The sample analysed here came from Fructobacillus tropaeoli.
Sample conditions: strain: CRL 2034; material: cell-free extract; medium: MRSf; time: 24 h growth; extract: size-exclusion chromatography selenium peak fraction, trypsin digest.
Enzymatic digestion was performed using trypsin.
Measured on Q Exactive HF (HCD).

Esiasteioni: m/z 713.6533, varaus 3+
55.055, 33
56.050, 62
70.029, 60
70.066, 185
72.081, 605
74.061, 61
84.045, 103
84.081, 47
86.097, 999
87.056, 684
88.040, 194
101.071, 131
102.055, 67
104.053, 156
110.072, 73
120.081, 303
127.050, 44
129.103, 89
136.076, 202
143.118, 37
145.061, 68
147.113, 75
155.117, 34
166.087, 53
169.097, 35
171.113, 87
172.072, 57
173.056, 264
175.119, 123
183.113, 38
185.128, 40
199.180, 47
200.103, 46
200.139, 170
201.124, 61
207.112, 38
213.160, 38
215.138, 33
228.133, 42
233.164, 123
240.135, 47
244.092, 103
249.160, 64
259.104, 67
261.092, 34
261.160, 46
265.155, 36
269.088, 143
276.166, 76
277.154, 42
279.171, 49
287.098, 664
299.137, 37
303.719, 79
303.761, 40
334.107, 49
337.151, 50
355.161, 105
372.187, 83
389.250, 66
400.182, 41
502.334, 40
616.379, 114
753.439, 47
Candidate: DGNISDMEM(ox)DVYHNLLTR
Confidence: 60%
Close rivals: DGNISDM(ox)EMDVYHNLLTR - 35%
Protein: Deoxyadenosine/deoxycytidine kinase (Dck) (FTRO_0022040, A0A3F3HEP2) | Precursor neutral mass: 2137.938 Da
Annotated peaks, assuming the first: immonium V = 72.081 | immonium T = 74.061 | immonium E-H2O = 84.045 | immonium L/I = 86.097 | immonium N = 87.056 | a1 = 88.040 | immonium E = 102.055 | immonium M = 104.053 | immonium H = 110.072 | immonium Y = 136.076 | a2 = 145.061 | int GN = 172.072 | b2 = 173.056 | y1 = 175.119 | int IS-H2O = 183.113 | int NI-CO = 200.139 | int IS = 201.124 | int LT = 215.138 | int NI = 228.133 | a3 = 259.104 | int ME = 261.092 | b3-H2O = 269.088 | y2 = 276.166 | b3 = 287.098 | int SDM = 334.107 | a4 = 372.187 | y3 = 389.250 | b4 = 400.182 | y4 = 502.334 | y5 = 616.379 | y6 = 753.439